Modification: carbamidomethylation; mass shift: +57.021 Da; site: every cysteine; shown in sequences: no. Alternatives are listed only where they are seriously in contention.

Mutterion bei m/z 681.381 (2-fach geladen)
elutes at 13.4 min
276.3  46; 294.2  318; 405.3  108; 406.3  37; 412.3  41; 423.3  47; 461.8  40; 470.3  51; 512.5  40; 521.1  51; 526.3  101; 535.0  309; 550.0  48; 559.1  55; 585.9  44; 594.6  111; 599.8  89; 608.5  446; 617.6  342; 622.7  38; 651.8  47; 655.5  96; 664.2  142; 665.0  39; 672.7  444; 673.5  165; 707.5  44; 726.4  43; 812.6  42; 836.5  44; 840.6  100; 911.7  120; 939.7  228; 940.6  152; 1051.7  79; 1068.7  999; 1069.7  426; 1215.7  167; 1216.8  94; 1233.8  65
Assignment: KQLREANVEFK, 99%
Modifications: none
Formula: C60H100N18O18
Monoisotopic mass: 1360.7463 Da
Explained intensity: 82%
Species: Bacillus subtilis
Neutral mass: 1360.747 Da
Marked peaks:
294.2	y2
423.3	y3
707.5	y6
836.5	y7
1233.8	y10
617.6	y10++
526.3	b4
655.5	b5
726.4	b6
840.6	b7
939.7	b8
1068.7	b9
535.0	b9++
1215.7	b10
276.3	y2-H2O
405.3	y3-H2O
1051.7	b9-NH3
812.6	a7
911.7	a8
608.5	b10++ or y10-H2O++
672.7	precursor-H2O++
940.6	b8 M+1
1069.7	b9 M+1
1216.8	b10 M+1

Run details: The origin of the sample is Bacillus subtilis subsp. subtilis str. 168. Sample conditions: strain: 168 trp+; material: cells (intracellular proteins); extract: Arg-C digest; method: LTQ Orbitrap Elite, CID. For these spectra the fragmentation method was CID. Expect fragment mass errors of up to 0.5 m/z.